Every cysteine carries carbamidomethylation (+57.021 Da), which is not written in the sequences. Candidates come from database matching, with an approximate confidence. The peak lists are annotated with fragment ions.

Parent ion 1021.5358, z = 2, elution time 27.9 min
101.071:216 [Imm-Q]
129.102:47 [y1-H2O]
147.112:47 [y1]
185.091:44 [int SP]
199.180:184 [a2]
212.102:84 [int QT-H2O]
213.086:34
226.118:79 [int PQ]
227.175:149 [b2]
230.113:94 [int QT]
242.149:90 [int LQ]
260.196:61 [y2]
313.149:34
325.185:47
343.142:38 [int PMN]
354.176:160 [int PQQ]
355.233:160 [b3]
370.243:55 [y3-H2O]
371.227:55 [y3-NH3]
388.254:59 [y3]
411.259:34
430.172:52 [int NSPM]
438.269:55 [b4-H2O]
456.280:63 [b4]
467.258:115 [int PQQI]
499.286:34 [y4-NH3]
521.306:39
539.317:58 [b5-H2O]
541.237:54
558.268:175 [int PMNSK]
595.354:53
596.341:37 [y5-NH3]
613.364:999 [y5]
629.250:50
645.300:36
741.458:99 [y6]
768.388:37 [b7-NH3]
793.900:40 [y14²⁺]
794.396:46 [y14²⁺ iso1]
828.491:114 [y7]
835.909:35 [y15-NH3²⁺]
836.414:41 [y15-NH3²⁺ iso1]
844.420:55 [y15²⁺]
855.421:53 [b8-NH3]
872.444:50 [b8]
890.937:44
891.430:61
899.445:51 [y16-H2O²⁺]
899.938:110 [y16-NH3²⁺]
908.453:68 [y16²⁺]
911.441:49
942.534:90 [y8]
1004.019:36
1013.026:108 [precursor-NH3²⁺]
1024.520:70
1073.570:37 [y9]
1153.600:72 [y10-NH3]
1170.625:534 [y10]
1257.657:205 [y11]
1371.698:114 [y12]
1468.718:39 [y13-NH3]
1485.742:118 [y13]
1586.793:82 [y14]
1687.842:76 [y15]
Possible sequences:
- LLQTTNNSPMNSKPQQIK 99%
PTMs: none
Formula: C86H148N26O29S
Theoretical neutral mass: 2041.0626 Da
Cleavages seen: 15 of 17
Protein: GTP-binding protein 1 (GTPBP1, O00178)
Residues: 573-590
Organism: Homo sapiens
Precursor neutral mass: 2041.057 Da

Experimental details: organism=Homo sapiens. The sample: strain: HEK293; material: cells; extract: total proteome; method: SILAC labelling; fraction: 14. Peptides were produced with trypsin as the protease. The peptide ions were fragmented by HCD.